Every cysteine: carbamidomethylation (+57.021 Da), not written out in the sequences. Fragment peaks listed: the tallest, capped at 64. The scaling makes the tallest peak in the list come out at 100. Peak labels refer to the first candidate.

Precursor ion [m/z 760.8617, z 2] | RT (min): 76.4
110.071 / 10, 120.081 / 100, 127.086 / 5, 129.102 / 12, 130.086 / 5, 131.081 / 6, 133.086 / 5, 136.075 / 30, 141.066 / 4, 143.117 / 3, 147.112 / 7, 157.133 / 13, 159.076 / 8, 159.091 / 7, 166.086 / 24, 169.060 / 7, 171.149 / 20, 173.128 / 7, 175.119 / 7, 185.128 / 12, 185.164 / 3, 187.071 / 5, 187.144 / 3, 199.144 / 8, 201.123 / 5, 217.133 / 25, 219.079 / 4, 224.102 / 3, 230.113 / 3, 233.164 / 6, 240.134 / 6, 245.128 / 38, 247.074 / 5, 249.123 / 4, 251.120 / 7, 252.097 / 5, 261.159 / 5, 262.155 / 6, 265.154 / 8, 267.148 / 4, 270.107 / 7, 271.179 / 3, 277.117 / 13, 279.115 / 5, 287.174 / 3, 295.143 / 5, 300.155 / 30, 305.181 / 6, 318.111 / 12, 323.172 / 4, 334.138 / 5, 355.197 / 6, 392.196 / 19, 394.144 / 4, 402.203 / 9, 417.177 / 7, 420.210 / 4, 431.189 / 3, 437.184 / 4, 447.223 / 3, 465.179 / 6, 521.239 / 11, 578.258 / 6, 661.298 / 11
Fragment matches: 120.081: immonium F, 157.133: a2, 166.086: y1, 185.128: b2, 265.154: y2, 300.155: b3, 318.111: internal-ADM, 334.138: internal-FEG, 392.196: internal-FPF, 394.144: internal-DMF, 465.179: internal-ADMF, 521.239: internal-PFFE, 578.258: b5
Leading candidate: IADMFPFFEGTVF, probability 0.99
Molecular formula: C75H101N13O19S | Calculated mass: 1519.7057 Da | Precursor error: +2.0 ppm | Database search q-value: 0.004 | Order taken from the database: I1-A2, M4-F5, P6-T11

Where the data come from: Digested with trypsin. Which fragmentation method? HCD.